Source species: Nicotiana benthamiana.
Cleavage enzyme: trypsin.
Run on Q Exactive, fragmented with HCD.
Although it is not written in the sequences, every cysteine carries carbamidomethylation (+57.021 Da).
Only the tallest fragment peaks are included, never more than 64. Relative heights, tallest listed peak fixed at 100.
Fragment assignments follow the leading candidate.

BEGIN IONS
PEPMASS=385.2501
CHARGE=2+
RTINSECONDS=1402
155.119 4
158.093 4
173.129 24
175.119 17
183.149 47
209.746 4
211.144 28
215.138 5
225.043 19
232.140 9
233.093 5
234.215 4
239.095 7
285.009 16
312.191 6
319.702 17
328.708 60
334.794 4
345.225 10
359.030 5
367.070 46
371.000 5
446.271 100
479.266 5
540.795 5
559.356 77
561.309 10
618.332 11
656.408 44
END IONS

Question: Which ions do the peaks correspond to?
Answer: 158.093: y1-NH3 | 175.119: y1 | 183.149: a2 | 211.144: b2 | 215.138: int(LT) | 232.140: y2 | 312.191: int(PLT) | 319.702: y6-H2O(2+) | 328.708: y6(2+) | 345.225: y3 | 446.271: y4 | 559.356: y5 | 656.408: y6

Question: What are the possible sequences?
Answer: LPLTLGR (90%)

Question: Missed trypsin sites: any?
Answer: None present.

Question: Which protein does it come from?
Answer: protein-serine/threonine phosphatase (LOC104229979, A0A1U7WM25, Nicotiana sylvestris), residues 227 to 233 (not unique: other genes encoding it, 10).